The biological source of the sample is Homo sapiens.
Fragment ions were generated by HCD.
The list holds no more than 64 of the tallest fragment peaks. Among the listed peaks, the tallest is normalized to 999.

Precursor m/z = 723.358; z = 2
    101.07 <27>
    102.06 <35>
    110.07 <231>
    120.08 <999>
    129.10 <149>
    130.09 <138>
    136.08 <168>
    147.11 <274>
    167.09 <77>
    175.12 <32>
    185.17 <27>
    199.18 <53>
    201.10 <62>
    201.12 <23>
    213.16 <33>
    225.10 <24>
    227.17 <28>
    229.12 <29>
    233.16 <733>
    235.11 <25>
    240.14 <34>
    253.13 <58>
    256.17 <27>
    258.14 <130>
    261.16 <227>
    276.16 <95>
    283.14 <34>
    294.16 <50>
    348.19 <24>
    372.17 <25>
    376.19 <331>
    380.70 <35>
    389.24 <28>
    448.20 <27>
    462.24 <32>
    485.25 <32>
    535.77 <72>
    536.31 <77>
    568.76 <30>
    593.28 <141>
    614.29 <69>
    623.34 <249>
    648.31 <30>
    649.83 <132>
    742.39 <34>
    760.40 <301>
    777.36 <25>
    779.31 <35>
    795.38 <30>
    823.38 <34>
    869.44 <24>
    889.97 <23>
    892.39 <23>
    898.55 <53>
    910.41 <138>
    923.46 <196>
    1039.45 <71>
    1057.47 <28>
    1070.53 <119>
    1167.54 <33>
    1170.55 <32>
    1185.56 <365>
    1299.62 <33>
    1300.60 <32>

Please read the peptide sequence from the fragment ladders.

The neutral mass calculated from the precursor m/z 723.358 and charge 2+ is 1444.701 Da.

y ions in order from the C-terminus, measured from water plus a proton (19.018):
y1 147.11: +128.09 = K
y2 276.16: +129.05 = E
y3 389.24: +113.08 = L/I
y4 536.31: +147.07 = F
y5 623.34: +87.03 = S
y6 760.40: +137.06 = H
y7 923.46: +163.06 = Y
y8 1070.53: +147.07 = F
y9 1185.56: +115.03 = D
Whole peptide (MH+) minus the last y ion: 260.15 = a gap consistent with F + L/I

b series, read from the N-terminus, beginning at a proton (1.007):
b2 261.16: +260.15 = a gap consistent with F + L/I
b3 376.19: +115.03 = D
b 823.38: +447.19 = residues not identified by this step
b 910.41: +87.03 = S
b 1057.47: +147.06 = F
b 1170.55: +113.08 = L/I
MH+ - H2O - last b ion: 257.15 = a gap consistent with E + K, or R + T

Combined: [260.15]DFYHSFLEK. These steps give only the mass of each gap. Any L could be I.

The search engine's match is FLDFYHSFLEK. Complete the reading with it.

Gap 260.15 -> FL (260.152)
Calculated mass 1444.703 Da; observed 1444.701 Da.

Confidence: confident, 99%
Identified fragments: 147.11 y1, 276.16 y2, 389.24 y3, 536.31 y4, 623.34 y5, 760.40 y6, 380.70 y6++, 923.46 y7, 462.24 y7++, 1070.53 y8, 535.77 y8++, 1185.56 y9, 593.28 y9++, 649.83 y10++, 261.16 b2, 376.19 b3, 823.38 b6, 910.41 b7, 1057.47 b8, 1170.55 b9, 1299.62 b10, 129.10 y1-H2O, 130.09 y1-NH3, 258.14 y2-H2O, 742.39 y6-H2O, 1167.54 y9-H2O, 892.39 b7-H2O, 1039.45 b8-H2O, 233.16 a2, 348.19 a3, 795.38 a6, 201.12 int. LD-CO, 225.10 int. HS, 229.12 int. LD, 235.11 int. SF, 372.17 int. HSF, 448.20 int. FYH, 485.25 int. HSFL, 102.06 imm E, 110.07 imm H, 120.08 imm F, 136.08 imm Y